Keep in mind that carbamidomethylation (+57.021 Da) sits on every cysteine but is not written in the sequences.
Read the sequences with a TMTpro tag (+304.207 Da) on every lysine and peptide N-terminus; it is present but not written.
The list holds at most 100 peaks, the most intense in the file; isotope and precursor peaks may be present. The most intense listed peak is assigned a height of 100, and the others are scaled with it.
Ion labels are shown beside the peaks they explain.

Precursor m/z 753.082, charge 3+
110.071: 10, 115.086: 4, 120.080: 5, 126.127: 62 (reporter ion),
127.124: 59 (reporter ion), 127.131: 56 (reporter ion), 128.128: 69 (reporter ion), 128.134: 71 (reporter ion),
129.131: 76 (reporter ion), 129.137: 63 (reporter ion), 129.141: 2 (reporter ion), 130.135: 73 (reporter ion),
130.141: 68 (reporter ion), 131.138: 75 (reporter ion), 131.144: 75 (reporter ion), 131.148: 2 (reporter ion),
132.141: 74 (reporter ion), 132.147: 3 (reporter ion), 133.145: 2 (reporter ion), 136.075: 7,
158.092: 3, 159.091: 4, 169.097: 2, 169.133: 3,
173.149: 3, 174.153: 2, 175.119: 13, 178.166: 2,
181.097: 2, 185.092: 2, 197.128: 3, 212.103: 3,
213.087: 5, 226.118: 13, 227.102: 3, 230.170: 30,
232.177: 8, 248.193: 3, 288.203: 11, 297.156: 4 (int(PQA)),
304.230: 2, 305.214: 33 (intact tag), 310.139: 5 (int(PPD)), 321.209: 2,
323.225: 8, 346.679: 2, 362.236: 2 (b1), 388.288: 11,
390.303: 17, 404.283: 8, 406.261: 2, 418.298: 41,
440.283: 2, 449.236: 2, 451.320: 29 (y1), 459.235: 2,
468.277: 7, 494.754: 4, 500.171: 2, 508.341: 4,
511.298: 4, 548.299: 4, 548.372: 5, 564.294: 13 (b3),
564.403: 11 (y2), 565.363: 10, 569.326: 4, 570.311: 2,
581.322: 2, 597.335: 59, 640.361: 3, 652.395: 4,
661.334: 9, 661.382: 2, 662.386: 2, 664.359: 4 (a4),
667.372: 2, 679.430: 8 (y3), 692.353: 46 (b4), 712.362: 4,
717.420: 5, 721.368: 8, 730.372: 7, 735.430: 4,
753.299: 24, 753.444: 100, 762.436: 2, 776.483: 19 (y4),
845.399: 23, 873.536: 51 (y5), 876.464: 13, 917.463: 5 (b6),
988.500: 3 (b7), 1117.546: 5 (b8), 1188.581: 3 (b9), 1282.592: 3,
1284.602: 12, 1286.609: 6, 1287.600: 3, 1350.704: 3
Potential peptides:
1. GSDQPQAEAPVPPDLK (prob. 99%)
Mods: only the fixed ones; Organism: Mus musculus; Residues the ladder does not order: S2-D3, P5-Q6, P10-V11

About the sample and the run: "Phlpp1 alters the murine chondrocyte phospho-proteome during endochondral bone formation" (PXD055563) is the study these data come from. The biological source of the sample is Mus musculus. Proteins were digested with trypsin. The instrument was Orbitrap Fusion Lumos.